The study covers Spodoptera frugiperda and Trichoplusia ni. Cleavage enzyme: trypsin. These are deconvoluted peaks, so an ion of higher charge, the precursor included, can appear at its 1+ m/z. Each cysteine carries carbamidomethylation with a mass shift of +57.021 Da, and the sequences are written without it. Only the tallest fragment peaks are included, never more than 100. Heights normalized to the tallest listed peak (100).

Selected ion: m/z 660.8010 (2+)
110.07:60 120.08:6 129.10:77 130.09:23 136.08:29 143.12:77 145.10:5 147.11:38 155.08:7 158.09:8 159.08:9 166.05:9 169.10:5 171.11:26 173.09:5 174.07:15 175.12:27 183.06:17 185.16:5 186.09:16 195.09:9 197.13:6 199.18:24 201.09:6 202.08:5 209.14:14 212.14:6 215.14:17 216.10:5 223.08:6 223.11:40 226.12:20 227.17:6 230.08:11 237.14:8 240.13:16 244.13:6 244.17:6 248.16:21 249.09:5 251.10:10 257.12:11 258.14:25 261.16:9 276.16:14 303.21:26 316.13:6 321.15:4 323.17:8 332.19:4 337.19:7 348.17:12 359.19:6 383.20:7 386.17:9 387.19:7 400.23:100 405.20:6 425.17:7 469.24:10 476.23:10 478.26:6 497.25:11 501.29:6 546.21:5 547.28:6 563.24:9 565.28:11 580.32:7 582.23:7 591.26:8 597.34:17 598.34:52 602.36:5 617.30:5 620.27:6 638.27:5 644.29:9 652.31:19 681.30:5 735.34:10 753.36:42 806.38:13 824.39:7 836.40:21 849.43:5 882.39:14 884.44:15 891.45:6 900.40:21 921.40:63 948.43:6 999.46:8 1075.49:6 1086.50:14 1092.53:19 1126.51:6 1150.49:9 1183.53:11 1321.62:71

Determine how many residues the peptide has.
A total of 12 residues.

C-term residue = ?
Lysine [K].

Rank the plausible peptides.
GISYM[Oxidation]TSSTETK
Probability correct: 99%
Lower-ranked matches: none in contention

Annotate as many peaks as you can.
129.10 is y1-H2O; 130.09 is y1-NH3; 136.08 is immonium Y; 143.12 is a2; 147.11 is y1; 171.11 is b2; 240.13 is b3-H2O; 248.16 is y2; 258.14 is b3; 359.19 is y3-H2O; 478.26 is y4; 565.28 is y5; 652.31 is y6; 753.36 is y7; 836.40 is y8-CH4SO; 882.39 is y8-H2O; 900.40 is y8; 999.46 is y9-CH4SO; 1086.50 is y10-CH4SO; 1150.49 is y10